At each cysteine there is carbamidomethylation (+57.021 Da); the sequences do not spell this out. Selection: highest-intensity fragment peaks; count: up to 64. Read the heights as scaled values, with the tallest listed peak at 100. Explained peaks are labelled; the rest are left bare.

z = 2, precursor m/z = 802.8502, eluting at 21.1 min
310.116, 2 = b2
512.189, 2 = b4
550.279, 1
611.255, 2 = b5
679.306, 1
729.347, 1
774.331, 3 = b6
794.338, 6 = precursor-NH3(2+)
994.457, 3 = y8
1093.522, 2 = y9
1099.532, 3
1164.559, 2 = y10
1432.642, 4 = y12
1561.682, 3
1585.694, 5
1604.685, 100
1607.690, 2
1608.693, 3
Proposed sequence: (carb)-EHMAVYGEDNQLR
Posterior probability: 80%

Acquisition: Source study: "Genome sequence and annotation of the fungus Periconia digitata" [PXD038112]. Source organism: Periconia digitata. Sample conditions: strain: Y3 (CNCM I-4278); material: mycelium. The proteins were cleaved with trypsin. Data were collected on timsTOF Pro.